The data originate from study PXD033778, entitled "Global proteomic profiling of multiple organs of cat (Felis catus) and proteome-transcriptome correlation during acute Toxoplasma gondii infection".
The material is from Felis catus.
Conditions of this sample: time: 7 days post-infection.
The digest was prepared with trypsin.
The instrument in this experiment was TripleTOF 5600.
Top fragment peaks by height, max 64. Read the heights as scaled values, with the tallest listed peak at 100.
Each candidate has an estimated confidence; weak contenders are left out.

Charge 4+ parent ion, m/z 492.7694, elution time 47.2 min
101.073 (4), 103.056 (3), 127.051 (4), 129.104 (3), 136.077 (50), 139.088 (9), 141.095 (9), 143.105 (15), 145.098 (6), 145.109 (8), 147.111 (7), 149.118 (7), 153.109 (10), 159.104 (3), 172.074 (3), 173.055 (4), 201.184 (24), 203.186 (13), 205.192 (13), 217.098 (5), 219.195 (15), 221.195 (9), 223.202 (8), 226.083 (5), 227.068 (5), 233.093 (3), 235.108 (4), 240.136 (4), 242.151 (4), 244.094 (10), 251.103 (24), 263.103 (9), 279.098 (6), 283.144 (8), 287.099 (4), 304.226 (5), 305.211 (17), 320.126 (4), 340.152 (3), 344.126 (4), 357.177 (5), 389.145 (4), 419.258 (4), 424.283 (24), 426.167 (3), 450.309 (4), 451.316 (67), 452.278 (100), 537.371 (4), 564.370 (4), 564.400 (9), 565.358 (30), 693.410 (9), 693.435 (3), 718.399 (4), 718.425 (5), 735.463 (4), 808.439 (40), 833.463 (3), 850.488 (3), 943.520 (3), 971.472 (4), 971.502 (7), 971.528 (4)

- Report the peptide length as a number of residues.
  A total of 11 residues.

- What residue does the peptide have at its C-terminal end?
  Residue: lysine (K).

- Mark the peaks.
  451.316 -> y_1 +K(+304.21) | 564.400 -> y_2 +L | 735.463 -> y_4 +GN | 850.488 -> y_5 +D | 452.278 -> b_1 +(+304.21)-F | 565.358 -> b_2 +L | 693.410 -> b_3 +Q | 808.439 -> b_4 +D | 971.502 -> b_5 +Y | 718.425 -> y_4-NH3 | 833.463 -> y_5-NH3 | 424.283 -> a_1 | 537.371 -> a_2 | 173.055 -> int. DG | 235.108 -> int. FD-CO | 251.103 -> int. DY-CO | 263.103 -> int. FD | 279.098 -> int. DY | 287.099 -> int. DGN | 357.177 -> int. LQD | 426.167 -> int. DYF | 136.077 -> Imm-Y | 305.211 -> intact tag

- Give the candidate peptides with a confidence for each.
  (+304.21)-FLQDYFDGNLK(+304.21)
Match confidence: firm, 99%

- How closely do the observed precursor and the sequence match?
  Referenced to the computed m/z of 492.7726, the error is -6.5 ppm.

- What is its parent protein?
  Protein disulfide-isomerase (PDIA3, A0ABI8ACP4), residues 352 to 362.

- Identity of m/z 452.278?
  m/z 452.278, ion b_1, the first residue (F), charge 1+.